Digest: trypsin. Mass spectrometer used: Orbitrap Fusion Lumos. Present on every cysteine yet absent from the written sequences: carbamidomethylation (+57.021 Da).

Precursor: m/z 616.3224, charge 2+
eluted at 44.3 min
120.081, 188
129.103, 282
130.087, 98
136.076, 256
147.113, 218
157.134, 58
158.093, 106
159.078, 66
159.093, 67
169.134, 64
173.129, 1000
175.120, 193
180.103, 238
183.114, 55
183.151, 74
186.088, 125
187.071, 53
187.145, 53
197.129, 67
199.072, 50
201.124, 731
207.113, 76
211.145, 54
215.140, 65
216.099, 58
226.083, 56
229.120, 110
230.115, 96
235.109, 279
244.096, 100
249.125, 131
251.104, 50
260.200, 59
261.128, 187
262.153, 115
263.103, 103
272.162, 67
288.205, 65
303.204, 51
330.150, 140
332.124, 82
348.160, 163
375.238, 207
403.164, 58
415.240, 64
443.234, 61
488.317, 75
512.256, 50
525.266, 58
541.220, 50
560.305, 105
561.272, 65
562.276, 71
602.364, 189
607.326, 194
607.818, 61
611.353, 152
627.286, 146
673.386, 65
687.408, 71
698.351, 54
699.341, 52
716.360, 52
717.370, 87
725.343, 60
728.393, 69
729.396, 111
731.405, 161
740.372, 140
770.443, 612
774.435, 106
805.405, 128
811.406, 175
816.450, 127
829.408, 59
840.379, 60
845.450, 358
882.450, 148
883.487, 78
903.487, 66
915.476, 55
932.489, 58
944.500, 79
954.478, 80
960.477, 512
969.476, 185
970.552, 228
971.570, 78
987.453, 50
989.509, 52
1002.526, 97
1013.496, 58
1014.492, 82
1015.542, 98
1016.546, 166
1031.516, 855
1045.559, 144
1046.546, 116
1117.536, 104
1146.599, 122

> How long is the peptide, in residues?
Its length is 11 residues.

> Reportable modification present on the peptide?
No, nothing to report.

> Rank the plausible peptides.
SLADNENILSR
Assignment confidence: high

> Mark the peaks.
158.093 = y1-NH3+; 173.129 = a2+; 175.120 = y1+; 183.114 = b2-H2O+; 201.124 = b2+; 262.153 = y2+; 272.162 = b3+; 375.238 = y3+; 488.317 = y4+; 602.364 = y5+; 731.405 = y6+; 840.379 = b8-NH3+; 845.450 = y7+; 960.477 = y8+; 1013.496 = y9-H2O+; 1014.492 = y9-NH3+; 1031.516 = y9+

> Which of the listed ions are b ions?
b2 and b3.

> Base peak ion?
m/z 173.129 is a2+: the first 2 residues (SL), charge 1+, minus CO.

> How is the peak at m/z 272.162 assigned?
m/z 272.162 is labelled b3+, which refers to the first 3 residues (SLA), charge 1+.

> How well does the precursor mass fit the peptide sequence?
The deviation from the calculated m/z of 616.3175 is +8.0 ppm.